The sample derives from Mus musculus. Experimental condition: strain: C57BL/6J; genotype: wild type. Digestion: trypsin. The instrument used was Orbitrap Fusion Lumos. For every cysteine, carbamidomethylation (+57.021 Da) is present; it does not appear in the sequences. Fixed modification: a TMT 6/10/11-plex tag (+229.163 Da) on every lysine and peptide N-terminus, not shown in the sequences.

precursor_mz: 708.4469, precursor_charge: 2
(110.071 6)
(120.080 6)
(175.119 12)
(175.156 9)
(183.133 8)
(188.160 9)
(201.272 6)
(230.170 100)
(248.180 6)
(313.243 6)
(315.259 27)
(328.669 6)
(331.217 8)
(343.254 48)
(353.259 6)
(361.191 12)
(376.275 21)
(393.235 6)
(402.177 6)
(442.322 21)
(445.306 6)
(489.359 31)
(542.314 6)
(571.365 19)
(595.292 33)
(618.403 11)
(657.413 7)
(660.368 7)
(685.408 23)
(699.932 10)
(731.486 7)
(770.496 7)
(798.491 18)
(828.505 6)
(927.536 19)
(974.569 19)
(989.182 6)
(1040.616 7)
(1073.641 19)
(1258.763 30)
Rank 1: IVENIELK
Match confidence: confident
Formula: C59[13C]8H116N12[15N]2O18
Calculated mass: 1414.8801 Da
Error: -0.6 ppm
Matched intensity: 68%
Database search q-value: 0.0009
Taxon: Mus musculus
Measured neutral mass: 1414.879 Da
Order not shown by the fragments: none
Annotated peaks:
230.170  intact tag
315.259  a1
343.254  b1
376.275  y1
442.322  b2
489.359  y2
571.365  b3
618.403  y3
657.413  a4
685.408  b4
699.932  precursor-NH3(2+)
731.486  y4
770.496  a5
798.491  b5
828.505  y5-NH3
927.536  b6
974.569  y6
1040.616  b7
1073.641  y7